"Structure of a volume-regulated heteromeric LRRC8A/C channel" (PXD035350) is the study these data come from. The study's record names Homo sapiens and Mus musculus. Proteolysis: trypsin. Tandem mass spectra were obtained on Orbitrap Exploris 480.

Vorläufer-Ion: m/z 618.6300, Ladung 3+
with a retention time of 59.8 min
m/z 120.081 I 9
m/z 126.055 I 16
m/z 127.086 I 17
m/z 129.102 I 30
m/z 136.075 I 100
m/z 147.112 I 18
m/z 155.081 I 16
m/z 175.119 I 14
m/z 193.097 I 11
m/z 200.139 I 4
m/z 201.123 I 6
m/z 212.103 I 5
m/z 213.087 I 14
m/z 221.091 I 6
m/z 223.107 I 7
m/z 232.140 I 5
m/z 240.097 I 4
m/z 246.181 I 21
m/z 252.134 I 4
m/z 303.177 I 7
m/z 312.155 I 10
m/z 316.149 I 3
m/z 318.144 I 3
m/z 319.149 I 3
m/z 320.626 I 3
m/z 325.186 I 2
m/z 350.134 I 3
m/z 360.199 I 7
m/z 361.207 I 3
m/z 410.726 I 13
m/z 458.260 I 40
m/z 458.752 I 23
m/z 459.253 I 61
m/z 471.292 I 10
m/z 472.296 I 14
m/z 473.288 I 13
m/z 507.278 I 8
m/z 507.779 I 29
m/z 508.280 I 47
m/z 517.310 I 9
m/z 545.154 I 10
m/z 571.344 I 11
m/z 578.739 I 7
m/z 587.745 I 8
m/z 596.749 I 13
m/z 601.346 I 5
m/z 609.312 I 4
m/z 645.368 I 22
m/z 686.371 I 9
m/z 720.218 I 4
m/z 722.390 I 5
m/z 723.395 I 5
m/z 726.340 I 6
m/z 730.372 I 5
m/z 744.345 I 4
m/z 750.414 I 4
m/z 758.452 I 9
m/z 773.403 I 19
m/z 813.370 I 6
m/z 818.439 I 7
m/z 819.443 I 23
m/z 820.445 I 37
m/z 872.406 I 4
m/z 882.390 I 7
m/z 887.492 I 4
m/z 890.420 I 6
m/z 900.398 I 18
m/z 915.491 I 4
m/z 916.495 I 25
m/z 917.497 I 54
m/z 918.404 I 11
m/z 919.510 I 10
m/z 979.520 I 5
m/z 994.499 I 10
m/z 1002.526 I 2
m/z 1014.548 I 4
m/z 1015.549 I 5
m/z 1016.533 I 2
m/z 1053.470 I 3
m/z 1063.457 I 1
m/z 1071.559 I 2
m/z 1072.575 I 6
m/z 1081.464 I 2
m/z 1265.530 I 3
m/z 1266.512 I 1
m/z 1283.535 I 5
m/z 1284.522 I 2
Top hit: ESIREESSYSDIPDVK (confidence 0.99)
PTMs: none
Calculated monoisotopic mass: 1852.8691 Da
Mass error: -0.5 ppm
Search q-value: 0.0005
Observed mass: 1852.868 Da
What each peak is: 136.075 -> imm Y; 458.260 -> y4; 129.102 -> y1-H2O; 246.181 -> y2; 773.403 -> y7; 147.112 -> y1; 900.398 -> b8-H2O; 571.344 -> y5; 312.155 -> b3-H2O; 686.371 -> y6; 726.340 -> b6-H2O; 813.370 -> b7-H2O; 1283.535 -> b11; 744.345 -> b6; 361.207 -> y3; 1265.530 -> b11-H2O; 316.149 -> internal-SDI; 1063.457 -> b9-H2O; 1266.512 -> b11-NH3